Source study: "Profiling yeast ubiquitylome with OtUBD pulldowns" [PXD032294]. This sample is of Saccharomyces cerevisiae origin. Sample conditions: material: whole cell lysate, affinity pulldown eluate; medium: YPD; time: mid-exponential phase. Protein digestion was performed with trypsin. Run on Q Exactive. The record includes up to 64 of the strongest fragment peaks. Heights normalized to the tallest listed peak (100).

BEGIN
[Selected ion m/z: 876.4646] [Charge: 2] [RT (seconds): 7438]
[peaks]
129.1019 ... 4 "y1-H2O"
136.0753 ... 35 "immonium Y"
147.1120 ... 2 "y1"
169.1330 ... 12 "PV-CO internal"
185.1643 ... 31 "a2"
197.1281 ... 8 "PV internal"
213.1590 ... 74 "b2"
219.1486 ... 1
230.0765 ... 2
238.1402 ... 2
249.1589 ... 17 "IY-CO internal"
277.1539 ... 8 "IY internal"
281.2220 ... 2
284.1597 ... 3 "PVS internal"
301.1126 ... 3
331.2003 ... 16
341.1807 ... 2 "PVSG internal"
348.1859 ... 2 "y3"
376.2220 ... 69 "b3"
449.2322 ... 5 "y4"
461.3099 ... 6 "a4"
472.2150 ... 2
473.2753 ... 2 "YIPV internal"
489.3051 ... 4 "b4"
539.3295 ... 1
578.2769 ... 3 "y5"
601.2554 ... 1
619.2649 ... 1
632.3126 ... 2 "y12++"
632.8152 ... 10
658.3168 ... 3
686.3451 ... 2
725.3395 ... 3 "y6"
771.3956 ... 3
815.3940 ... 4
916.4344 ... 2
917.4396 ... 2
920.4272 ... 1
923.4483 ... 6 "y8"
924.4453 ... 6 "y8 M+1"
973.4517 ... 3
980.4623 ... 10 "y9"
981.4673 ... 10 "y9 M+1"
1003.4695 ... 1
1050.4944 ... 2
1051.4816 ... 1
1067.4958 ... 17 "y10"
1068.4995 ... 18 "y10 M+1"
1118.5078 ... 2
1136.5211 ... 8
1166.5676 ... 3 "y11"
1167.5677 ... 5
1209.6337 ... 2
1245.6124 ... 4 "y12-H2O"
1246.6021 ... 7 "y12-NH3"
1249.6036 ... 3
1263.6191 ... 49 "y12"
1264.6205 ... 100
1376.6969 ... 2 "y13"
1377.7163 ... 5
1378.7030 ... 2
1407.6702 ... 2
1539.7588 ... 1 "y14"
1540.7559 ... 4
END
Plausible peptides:
* VIYIPVSGPTFETSNK [high, 99%]
Formula: C81H126N18O25
Theoretical neutral mass: 1750.9142 Da
Mass error: +0.3 ppm
Matched intensity: 68%
Bonds covered: 12 of 15
Protein match: PH domain-containing protein YHR131C (YHR131C, P38835)
Location: 737-752
Species: Saccharomyces cerevisiae
Order not shown by the fragments: V1-I2, P9-T10, S14-N15